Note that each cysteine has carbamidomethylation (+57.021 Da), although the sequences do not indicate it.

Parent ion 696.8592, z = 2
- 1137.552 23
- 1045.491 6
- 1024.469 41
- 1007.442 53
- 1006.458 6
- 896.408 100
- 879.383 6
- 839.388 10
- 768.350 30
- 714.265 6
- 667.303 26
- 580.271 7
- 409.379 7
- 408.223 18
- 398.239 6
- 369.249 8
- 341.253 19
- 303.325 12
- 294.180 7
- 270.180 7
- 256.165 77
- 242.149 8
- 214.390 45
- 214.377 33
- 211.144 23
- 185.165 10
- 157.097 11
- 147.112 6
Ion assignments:
| m/z | ion |
|---|---|
| 147.112 | y(1) +K |
| 294.180 | y(2) +F |
| 408.223 | y(3) +N |
| 580.271 | y(5) +GD |
| 667.303 | y(6) +S |
| 768.350 | y(7) +T |
| 839.388 | y(8) +A |
| 896.408 | y(9) +G |
| 1024.469 | y(10) +Q |
| 1137.552 | y(11) +I |
| 157.097 | b(2) +VG |
| 256.165 | b(3) +V |
| 369.249 | b(4) +I |
| 879.383 | y(9)-17 |
| 1006.458 | y(10)-18 |
| 1007.442 | y(10)-17 |
| 341.253 | a(4) |
| 242.149 | internal IQ |
| 270.180 | internal GVI |
| 398.239 | internal GVIQ |
Assignment: VGVIQGATSGDNFK - near certain
Mods: none | Mass error: -0.5 ppm | Backbone bonds with an ion: 11 of 13 | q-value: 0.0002 | From protein: Extracellular solute-binding protein, family 3 (NAMH_0588, B9L8P6) | Neutral mass: 1391.704 Da | Residues whose order the peaks leave open: V1-G2, G10-D11

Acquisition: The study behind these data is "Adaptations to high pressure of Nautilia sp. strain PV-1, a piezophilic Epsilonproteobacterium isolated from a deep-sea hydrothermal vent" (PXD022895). Derived from Nautilia sp. PV-1. Experimental condition: strain: PV-1; material: cells; genome: NZ_CP026530. Proteolysis was carried out with trypsin. The spectra were recorded on Q Exactive HF.